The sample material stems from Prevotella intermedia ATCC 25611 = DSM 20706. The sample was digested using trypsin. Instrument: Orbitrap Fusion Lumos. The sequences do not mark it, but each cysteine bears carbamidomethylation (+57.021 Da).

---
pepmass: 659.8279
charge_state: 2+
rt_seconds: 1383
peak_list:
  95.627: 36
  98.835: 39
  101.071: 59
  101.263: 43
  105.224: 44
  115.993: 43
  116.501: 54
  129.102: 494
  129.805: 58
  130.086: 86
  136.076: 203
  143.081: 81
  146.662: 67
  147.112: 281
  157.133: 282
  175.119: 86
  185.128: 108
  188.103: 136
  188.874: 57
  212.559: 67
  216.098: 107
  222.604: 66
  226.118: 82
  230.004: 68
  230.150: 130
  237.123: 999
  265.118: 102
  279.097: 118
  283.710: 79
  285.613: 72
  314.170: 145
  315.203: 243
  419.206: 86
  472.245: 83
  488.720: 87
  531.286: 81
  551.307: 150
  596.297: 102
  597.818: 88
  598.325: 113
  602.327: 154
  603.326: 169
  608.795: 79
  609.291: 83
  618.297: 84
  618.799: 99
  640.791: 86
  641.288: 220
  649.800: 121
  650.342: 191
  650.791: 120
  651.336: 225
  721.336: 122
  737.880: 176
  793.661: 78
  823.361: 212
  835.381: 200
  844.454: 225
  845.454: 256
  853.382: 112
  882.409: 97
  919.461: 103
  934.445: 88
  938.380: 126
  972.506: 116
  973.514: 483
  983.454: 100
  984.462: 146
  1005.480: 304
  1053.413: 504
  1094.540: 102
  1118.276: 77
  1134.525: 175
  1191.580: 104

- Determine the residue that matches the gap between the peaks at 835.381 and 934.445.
  The residue mass of valine (V) is 99.068, which matches the gap of 99.064.

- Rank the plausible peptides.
  AIEAVNSQETEK
Probability correct: 0.99

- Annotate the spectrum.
  - 101.07: imm Q
- 129.10: y1-H2O
- 130.09: y1-NH3
- 147.11: y1
- 157.13: a2
- 185.13: b2
- 314.17: b3
- 721.34: y6
- 835.38: y7
- 934.45: y8
- 1005.48: y9
- 1134.53: y10
Probable co-eluting peptide: NTKQEIAEINR (2+, m/z 658.35): y1 175.12, b2 216.10, y4 531.29, y5 602.33, y7 844.45, y8 972.51